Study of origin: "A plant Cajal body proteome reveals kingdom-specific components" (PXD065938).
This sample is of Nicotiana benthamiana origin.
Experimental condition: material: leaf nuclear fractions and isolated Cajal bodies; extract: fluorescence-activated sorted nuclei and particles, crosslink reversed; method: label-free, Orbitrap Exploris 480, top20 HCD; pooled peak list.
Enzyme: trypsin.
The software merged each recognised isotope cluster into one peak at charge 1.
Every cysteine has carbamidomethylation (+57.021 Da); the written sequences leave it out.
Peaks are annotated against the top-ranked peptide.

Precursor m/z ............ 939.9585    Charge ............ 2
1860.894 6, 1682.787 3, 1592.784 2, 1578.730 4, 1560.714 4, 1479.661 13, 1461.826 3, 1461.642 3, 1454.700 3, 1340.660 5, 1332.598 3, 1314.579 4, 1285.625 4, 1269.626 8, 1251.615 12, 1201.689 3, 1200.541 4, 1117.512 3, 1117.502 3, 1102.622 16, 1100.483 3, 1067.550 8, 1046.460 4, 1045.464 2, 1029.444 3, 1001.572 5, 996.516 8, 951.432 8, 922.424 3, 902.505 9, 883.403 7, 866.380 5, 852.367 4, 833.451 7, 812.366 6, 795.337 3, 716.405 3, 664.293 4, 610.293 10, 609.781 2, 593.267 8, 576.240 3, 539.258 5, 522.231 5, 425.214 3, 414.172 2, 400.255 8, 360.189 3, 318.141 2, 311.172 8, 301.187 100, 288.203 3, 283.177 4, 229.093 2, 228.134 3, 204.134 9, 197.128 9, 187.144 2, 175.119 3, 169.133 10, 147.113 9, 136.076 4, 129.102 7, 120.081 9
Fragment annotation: y1 = 147.113; y2 = 204.134; y3 = 301.187; y4 = 400.255; y8 = 833.451; y9 = 996.516; y11 = 1269.626; y12 = 1340.660; y13 = 1454.700; y15 = 1682.787; b2 = 197.128; b3 = 311.172; b4 = 425.214; b5 = 539.258; b6 = 610.293; b8 = 883.403; b9 = 1046.460; b10 = 1117.502; b12 = 1332.598; b13 = 1479.661; b14 = 1578.730; y1-H2O = 129.102; y11-H2O = 1251.615; b5-NH3 = 522.231; b6-NH3 = 593.267; b8-NH3 = 866.380; b9-NH3 = 1029.444; b10-NH3 = 1100.483; b11-H2O = 1200.541; b12-H2O = 1314.579; b13-H2O = 1461.642; b14-H2O = 1560.714; a2 = 169.133; a3 = 283.177; int(NN) = 229.093; int(NNNA) = 414.172; F immonium = 120.081; Y immonium = 136.076
Assignment: PVNNNAWSYATNFVPGK, 0.99
Modifications: none
Chemical formula: C86H123N23O25
Matched intensity: 73%
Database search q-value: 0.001
Measured neutral mass: 1877.902 Da
Peptide ends: one end was not made by the enzyme
Residues the ladder does not order: P1-V2, W7-S8, T11-N12